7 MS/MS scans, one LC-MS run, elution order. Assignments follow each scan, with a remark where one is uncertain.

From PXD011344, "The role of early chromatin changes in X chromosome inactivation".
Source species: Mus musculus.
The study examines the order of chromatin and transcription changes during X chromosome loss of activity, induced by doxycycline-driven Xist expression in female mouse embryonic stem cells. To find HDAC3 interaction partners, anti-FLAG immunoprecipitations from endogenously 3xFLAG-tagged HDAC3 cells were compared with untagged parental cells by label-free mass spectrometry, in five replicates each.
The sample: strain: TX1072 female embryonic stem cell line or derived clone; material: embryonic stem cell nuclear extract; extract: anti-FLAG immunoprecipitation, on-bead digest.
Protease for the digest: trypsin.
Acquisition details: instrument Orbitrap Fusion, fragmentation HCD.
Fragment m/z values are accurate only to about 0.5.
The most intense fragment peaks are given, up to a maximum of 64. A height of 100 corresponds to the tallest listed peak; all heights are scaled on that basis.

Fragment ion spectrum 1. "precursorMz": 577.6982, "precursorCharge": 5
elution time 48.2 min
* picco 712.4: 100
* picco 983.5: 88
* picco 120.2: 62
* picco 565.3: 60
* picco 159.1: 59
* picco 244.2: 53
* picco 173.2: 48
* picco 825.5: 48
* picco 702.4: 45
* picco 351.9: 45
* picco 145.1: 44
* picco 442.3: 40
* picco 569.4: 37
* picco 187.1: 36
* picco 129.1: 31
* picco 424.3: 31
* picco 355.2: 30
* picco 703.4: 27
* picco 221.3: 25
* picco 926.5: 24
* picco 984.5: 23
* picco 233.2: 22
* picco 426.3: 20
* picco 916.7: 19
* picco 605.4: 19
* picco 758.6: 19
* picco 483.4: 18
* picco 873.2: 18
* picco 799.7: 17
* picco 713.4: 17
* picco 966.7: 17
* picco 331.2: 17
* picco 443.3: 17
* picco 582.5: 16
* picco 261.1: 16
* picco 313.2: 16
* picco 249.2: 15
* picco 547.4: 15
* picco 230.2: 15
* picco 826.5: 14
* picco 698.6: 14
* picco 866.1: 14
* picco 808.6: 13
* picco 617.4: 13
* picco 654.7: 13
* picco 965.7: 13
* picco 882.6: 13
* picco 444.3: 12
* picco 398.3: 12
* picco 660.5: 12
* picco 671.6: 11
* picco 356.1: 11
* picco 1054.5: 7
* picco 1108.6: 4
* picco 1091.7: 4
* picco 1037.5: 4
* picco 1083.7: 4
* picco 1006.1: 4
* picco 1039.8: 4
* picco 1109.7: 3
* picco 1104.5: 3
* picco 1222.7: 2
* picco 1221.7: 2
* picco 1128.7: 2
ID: DAFTTNSTLKPNVHHLATFSPYPTPK
Est. probability: 90%
Other candidates: none in contention
Molecular formula: C132H198N34O39 | Error: -0.3 ppm | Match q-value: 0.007 | Protein match: Methylcytosine dioxygenase TET2 (Tet2, Q4JK59)
Ion assignments:
| m/z | ion |
|---|---|
| 244.2 | y(2) |
| 173.2 | y(3)²⁺ |
| 442.3 | y(4) |
| 605.4 | y(5) |
| 702.4 | y(6) |
| 351.9 | y(6)²⁺ |
| 1037.5 | y(9) |
| 1108.6 | y(10) |
| 1221.7 | y(11) |
| 187.1 | b(2) |
| 129.1 | y(1)-H2O |
| 424.3 | y(4)-H2O |
| 1091.7 | y(10)-NH3 |
| 159.1 | a(2) |
| 120.2 | imm F |
| 703.4 | y(6)+i |
| 1109.7 | y(10)+i |

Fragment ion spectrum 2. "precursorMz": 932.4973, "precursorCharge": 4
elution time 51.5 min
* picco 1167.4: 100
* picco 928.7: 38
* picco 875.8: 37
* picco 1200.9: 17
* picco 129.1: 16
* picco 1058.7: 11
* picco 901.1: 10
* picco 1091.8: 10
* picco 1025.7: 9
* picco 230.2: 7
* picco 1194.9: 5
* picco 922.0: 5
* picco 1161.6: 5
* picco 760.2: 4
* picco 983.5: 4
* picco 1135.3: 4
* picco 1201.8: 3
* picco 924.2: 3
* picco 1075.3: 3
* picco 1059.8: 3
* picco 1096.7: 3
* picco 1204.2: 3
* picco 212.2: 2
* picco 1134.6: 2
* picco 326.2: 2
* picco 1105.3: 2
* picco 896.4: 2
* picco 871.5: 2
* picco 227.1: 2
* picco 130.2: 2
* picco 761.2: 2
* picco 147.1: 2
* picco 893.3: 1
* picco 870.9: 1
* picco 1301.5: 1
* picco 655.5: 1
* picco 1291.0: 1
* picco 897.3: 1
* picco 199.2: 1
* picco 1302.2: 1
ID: KTPEVVQSTRPIIEGSISQGTPIKFDNNSGQSAIK
Est. probability: 60%
Other candidates: none in contention
Ion assignments:
| m/z | ion |
|---|---|
| 1075.3 | y(21)²⁺ |
| 1134.6 | y(32)³⁺ |
| 230.2 | b(2) |
| 1105.3 | b(21)²⁺ |
| 129.1 | y(1)-H2O |
| 212.2 | b(2)-H2O |

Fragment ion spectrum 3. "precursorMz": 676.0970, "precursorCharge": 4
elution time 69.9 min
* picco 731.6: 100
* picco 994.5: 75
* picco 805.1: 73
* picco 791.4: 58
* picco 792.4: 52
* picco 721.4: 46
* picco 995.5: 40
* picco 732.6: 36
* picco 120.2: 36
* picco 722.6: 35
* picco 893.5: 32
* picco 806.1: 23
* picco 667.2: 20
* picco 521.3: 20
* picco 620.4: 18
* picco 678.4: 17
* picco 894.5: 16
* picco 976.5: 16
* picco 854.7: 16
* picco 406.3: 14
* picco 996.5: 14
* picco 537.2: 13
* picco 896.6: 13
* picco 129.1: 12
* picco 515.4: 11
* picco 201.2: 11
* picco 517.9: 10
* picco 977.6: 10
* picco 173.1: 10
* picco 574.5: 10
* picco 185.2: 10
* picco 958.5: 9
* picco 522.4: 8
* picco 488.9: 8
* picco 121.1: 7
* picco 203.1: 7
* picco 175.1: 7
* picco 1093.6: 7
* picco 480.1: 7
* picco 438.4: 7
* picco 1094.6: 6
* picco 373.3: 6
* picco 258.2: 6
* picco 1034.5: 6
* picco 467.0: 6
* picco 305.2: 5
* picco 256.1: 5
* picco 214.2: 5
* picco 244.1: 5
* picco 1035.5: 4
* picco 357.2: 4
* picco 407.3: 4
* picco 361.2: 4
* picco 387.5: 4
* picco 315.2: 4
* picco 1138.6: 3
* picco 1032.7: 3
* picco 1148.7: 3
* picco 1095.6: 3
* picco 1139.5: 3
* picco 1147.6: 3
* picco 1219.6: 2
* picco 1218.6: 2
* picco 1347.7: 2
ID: TRQEYLKDLAENFVTTATVDTSAK
Est. probability: 99%
Other candidates: none in contention
Molecular formula: C117H189N31O42 | Error: -0.6 ppm | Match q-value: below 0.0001 | Protein match: Signal-induced proliferation-associated 1-like protein 2 (Sipa1l2, Q80TE4)
Ion assignments:
| m/z | ion |
|---|---|
| 305.2 | y(3) |
| 406.3 | y(4) |
| 521.3 | y(5) |
| 620.4 | y(6) |
| 721.4 | y(7) |
| 361.2 | y(7)²⁺ |
| 893.5 | y(9) |
| 994.5 | y(10) |
| 1093.6 | y(11) |
| 258.2 | b(2) |
| 515.4 | b(4) |
| 678.4 | b(5) |
| 791.4 | b(6) |
| 1034.5 | b(8) |
| 517.9 | b(8)²⁺ |
| 1147.6 | b(9) |
| 574.5 | b(9)²⁺ |
| 1218.6 | b(10) |
| 1347.7 | b(11) |
| 731.6 | b(12)²⁺ |
| 805.1 | b(13)²⁺ |
| 537.2 | b(13)³⁺ |
| 854.7 | b(14)²⁺ |
| 1148.7 | b(20)²⁺ |
| 129.1 | y(1)-H2O |
| 201.2 | y(2)-NH3 |
| 976.5 | y(10)-H2O |
| 1032.7 | b(18)-H2O²⁺ |
| 120.2 | imm F |
| 407.3 | y(4)+i |
| 522.4 | y(5)+i |
| 894.5 | y(9)+i |
| 995.5 | y(10)+i |
| 1035.5 | b(8)+i |

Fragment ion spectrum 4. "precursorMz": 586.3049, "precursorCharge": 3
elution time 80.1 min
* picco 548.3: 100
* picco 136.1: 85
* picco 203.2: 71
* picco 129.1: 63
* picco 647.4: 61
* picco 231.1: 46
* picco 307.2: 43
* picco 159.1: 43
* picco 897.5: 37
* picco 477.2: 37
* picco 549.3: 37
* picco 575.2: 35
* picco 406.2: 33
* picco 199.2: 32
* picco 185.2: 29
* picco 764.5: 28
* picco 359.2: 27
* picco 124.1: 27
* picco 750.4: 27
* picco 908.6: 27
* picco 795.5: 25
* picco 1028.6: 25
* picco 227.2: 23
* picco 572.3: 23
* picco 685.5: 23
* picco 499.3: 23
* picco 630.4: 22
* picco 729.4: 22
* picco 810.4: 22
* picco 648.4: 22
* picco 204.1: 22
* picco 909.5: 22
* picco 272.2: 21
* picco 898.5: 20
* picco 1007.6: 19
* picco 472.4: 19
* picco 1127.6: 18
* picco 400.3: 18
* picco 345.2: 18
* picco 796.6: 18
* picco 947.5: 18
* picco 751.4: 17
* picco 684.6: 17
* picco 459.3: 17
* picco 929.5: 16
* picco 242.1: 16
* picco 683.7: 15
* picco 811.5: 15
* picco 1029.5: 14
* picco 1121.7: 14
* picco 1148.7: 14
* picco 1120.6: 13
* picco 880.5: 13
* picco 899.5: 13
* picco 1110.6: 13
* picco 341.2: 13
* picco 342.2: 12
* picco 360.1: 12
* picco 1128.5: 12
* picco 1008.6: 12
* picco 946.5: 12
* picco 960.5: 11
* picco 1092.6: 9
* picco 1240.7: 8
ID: TEASKLVMSYVAAVCGK
Est. probability: 99%
Other candidates: none in contention
Molecular formula: C76H129N19O24S2 | Error: +1.7 ppm | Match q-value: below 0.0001
Ion assignments:
| m/z | ion |
|---|---|
| 204.1 | y(2) |
| 307.2 | y(3) |
| 406.2 | y(4) |
| 477.2 | y(5) |
| 548.3 | y(6) |
| 647.4 | y(7) |
| 810.4 | y(8) |
| 897.5 | y(9) |
| 1028.6 | y(10) |
| 1127.6 | y(11) |
| 1240.7 | y(12) |
| 231.1 | b(2) |
| 630.4 | b(6) |
| 729.4 | b(7) |
| 947.5 | b(9) |
| 1110.6 | b(10) |
| 129.1 | y(1)-H2O |
| 459.3 | y(5)-H2O |
| 499.3 | b(5)-H2O |
| 929.5 | b(9)-H2O |
| 1092.6 | b(10)-H2O |
| 203.2 | a(2) |
| 136.1 | imm Y |
| 549.3 | y(6)+i |
| 648.4 | y(7)+i |
| 811.5 | y(8)+i |
| 898.5 | y(9)+i |
| 1029.5 | y(10)+i |
| 1128.5 | y(11)+i |

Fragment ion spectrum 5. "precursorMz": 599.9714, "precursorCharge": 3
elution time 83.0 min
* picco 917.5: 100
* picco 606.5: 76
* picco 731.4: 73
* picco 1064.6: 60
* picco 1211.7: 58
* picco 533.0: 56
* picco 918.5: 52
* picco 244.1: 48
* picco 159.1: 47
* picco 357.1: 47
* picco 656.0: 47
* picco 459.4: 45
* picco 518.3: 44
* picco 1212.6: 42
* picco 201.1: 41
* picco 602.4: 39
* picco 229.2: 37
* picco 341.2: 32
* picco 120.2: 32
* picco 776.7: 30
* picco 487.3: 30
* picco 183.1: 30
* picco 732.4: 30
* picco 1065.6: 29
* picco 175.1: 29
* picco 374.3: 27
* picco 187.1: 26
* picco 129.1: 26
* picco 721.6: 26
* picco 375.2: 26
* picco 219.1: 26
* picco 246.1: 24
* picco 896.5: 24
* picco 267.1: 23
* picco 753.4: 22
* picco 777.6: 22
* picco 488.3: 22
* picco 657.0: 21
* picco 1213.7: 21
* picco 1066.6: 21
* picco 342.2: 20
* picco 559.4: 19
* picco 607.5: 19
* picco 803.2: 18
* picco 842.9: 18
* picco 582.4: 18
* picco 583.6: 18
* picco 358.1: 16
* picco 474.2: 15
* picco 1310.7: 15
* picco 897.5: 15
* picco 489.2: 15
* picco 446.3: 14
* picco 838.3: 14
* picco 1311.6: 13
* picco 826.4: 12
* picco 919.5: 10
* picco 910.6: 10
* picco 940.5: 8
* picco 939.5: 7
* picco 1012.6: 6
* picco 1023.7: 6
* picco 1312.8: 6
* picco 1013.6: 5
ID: LDQMVFFWEDIKAR
Est. probability: 99%
Other candidates: none in contention
Molecular formula: C84H124N20O22S | Error: +0.2 ppm | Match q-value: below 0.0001 | Protein match: Microtubule-actin cross-linking factor 1, isoforms 6/7 (Macf1, Q69ZZ9)
Ion assignments:
| m/z | ion |
|---|---|
| 175.1 | y(1) |
| 246.1 | y(2) |
| 374.3 | y(3) |
| 487.3 | y(4) |
| 244.1 | y(4)²⁺ |
| 602.4 | y(5) |
| 731.4 | y(6) |
| 917.5 | y(7) |
| 459.4 | y(7)²⁺ |
| 1064.6 | y(8) |
| 533.0 | y(8)²⁺ |
| 1211.7 | y(9) |
| 606.5 | y(9)²⁺ |
| 1310.7 | y(10) |
| 656.0 | y(10)²⁺ |
| 721.6 | y(11)²⁺ |
| 842.9 | y(13)²⁺ |
| 229.2 | b(2) |
| 357.1 | b(3) |
| 201.1 | a(2) |
| 559.4 | a(5) |
| 776.7 | b(12)²⁺ or y(12)-H2O²⁺ |
| 120.2 | imm F |
| 159.1 | imm W |
| 358.1 | b(3)+i |
| 732.4 | y(6)+i |
| 918.5 | y(7)+i |
| 1065.6 | y(8)+i |
| 1212.6 | y(9)+i |

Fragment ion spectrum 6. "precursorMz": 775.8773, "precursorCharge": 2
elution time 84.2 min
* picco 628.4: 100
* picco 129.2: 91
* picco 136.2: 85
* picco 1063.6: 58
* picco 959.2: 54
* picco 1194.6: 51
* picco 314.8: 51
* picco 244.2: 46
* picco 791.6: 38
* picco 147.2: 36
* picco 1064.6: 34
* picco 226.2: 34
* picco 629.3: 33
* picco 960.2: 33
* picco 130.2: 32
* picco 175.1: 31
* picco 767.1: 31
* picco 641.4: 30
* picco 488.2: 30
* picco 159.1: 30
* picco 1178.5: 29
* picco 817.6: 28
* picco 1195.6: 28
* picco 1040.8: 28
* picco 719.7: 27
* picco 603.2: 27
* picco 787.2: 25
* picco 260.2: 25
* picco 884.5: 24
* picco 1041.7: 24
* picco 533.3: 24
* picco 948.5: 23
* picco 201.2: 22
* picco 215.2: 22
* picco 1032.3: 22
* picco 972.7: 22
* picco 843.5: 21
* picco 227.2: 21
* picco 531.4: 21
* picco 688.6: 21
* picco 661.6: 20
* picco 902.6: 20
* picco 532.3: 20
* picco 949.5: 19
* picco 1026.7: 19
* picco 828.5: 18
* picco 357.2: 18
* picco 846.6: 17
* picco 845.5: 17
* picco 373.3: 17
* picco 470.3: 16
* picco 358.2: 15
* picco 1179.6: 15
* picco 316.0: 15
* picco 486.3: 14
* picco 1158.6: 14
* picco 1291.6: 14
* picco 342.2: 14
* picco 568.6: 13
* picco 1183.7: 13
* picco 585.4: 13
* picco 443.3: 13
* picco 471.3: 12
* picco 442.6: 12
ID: (+42.01)-ADKMDMSLEDIIK
Est. probability: 50%
Other candidates: (+42.01)-ADKMDMSLEDILK - 50%
The I/L forms fit the peaks equally well.
Ion assignments under the best match:
| m/z | ion |
|---|---|
| 147.2 | y(1) |
| 260.2 | y(2) |
| 373.3 | y(3) |
| 817.6 | y(7) |
| 948.5 | y(8) |
| 1063.6 | y(9) |
| 1194.6 | y(10) |
| 357.2 | b(3) |
| 488.2 | b(4) |
| 603.2 | b(5) |
| 1178.5 | b(10) |
| 1291.6 | b(11) |
| 129.2 | y(1)-H2O |
| 470.3 | b(4)-H2O |
| 201.2 | a(2) |
| 767.1 | parent-H2O²⁺ |
| 1064.6 | y(9)+i |
| 1179.6 | b(10)+i |
| 1195.6 | y(10)+i |

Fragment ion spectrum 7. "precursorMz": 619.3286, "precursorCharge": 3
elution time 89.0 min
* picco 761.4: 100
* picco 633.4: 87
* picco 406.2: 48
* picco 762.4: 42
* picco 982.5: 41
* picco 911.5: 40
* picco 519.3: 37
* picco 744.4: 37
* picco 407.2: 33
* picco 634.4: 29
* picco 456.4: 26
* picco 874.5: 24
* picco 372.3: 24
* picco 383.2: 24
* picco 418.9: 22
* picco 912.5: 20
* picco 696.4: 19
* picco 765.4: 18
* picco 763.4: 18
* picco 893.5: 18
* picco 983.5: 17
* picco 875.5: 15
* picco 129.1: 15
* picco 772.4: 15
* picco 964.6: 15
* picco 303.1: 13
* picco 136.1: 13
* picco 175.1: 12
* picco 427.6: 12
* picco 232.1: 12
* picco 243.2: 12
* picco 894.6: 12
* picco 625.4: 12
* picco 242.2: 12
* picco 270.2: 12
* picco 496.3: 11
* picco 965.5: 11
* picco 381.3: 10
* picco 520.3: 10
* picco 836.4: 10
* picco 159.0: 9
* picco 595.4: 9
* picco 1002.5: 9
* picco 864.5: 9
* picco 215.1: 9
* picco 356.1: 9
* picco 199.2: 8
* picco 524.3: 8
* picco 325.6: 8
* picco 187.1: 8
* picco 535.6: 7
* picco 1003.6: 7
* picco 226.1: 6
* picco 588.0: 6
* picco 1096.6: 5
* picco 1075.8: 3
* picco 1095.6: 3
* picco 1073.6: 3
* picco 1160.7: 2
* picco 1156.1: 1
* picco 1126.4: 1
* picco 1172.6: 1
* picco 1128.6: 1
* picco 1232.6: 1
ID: TPAILEASAGAIQNLCAGR
Est. probability: 99%
Other candidates: none in contention
Molecular formula: C78H134N24O26S | Error: +1.0 ppm | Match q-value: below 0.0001
Ion assignments:
| m/z | ion |
|---|---|
| 175.1 | y(1) |
| 232.1 | y(2) |
| 303.1 | y(3) |
| 406.2 | y(4) |
| 519.3 | y(5) |
| 633.4 | y(6) |
| 761.4 | y(7) |
| 381.3 | y(7)²⁺ |
| 874.5 | y(8) |
| 1002.5 | y(10) |
| 1073.6 | y(11) |
| 1160.7 | y(12) |
| 199.2 | b(2) |
| 270.2 | b(3) |
| 383.2 | b(4) |
| 496.3 | b(5) |
| 625.4 | b(6) |
| 696.4 | b(7) |
| 911.5 | b(10) |
| 456.4 | b(10)²⁺ |
| 982.5 | b(11) |
| 1095.6 | b(12) |
| 215.1 | y(2)-NH3 |
| 744.4 | y(7)-NH3 |
| 765.4 | b(8)-H2O |
| 418.9 | b(9)-H2O²⁺ |
| 893.5 | b(10)-H2O |
| 242.2 | a(3) |
| 520.3 | y(5)+i |
| 634.4 | y(6)+i |
| 762.4 | y(7)+i |
| 875.5 | y(8)+i |
| 894.6 | b(10)-H2O+i |
| 912.5 | b(10)+i |
| 983.5 | b(11)+i |
| 1003.6 | y(10)+i |